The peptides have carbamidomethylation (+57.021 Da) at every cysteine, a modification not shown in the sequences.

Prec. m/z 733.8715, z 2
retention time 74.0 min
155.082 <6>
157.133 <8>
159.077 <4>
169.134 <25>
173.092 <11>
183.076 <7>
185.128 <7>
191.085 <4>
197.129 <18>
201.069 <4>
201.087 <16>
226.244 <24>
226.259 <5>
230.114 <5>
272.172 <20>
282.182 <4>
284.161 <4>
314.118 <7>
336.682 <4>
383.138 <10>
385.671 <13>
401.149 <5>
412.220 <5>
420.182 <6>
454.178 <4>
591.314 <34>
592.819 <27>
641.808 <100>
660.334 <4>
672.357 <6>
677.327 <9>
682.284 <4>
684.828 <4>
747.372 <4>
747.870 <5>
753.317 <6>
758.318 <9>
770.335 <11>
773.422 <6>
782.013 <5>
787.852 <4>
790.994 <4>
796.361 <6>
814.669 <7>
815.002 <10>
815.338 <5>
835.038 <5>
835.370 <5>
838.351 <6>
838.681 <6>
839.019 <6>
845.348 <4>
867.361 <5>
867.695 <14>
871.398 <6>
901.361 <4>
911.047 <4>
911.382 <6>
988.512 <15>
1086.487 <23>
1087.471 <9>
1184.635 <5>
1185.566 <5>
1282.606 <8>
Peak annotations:
- 591.314: y5
- 758.318: y6
- 871.398: y7
- 1086.487: y9
- 1185.566: y10
- 1282.606: y11
- 641.808: y11^2+
- 677.327: y12^2+
- 185.128: b2
- 282.182: b3
- 660.334: y6-H3PO4
- 773.422: y7-H3PO4
- 988.512: y9-H3PO4
- 1184.635: y11-H3PO4
- 592.819: y11-H3PO4^2+
- 157.133: a2
- 169.134: internal PV-CO
- 197.129: internal PV
- 284.161: internal PVS
- 412.220: internal PVSQ
Interpretation: IAPVSQLS[Phospho]PPSYK
Confidence: 99%
Not ruled out: n/a
Formula: C64H104N15O22P | Theoretical neutral mass: 1465.7218 Da | Precursor error: +4.5 ppm | Backbone bonds with an ion: 7 of 12 | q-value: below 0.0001 | Order taken from the database: S5-Q6, P9-K13

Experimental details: Sample from Arabidopsis thaliana. Sample conditions: strain: Col-0; genotype: wild type; material: root; treatment: abscisic acid (ABA); dose: 50 µM; time: 0 min; extract: phosphopeptide enrichment (HAMMOC). Protease used: trypsin. The spectra come from Q Exactive, and fragmentation was by HCD.